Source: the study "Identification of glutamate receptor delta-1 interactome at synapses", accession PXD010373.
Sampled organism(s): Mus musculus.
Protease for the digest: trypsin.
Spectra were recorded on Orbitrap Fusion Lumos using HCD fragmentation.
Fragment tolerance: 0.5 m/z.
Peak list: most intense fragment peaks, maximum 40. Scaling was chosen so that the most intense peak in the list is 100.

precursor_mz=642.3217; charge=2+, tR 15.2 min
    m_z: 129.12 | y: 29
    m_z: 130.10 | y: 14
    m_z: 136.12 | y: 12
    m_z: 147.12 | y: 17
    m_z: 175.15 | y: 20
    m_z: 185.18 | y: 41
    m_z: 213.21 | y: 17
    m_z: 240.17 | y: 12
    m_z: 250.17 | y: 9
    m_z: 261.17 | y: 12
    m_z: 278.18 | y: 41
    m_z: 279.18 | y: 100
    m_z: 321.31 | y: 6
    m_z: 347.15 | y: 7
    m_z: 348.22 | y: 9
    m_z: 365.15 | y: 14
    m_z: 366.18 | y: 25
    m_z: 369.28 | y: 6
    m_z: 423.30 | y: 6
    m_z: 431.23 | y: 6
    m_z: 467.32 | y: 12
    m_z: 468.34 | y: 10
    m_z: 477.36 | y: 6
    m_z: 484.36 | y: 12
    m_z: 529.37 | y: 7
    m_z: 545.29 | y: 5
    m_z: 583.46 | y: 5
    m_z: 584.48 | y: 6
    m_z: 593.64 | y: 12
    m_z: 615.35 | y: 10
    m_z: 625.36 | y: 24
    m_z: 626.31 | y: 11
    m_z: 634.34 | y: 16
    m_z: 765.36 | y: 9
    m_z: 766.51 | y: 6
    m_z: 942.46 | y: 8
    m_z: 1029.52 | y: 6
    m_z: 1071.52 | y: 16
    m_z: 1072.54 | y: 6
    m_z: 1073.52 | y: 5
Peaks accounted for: 147.12 = y1+; 321.31 = y3+; 484.36 = y4+; 583.46 = y5+; 942.46 = y8+; 1071.52 = y9+; 213.21 = b2+; 129.12 = y1-H2O+; 467.32 = y4-NH3+; 185.18 = a2+; 136.12 = immonium Y; 1072.54 = y9+ M+1
Likeliest peptide: VLETEEVYSSK
Probability correct: 0.99
Formula: C56H90N12O22
Calculated monoisotopic mass: 1282.6293 Da
Matched intensity: 30%
From protein: G protein-coupled receptor kinase 5 (Grk5, Q8VEB1)
Protein positions: 401-411
Taxon: Mus musculus
Precursor neutral mass: 1282.629 Da
Order taken from the database: V1-L2, T4-E6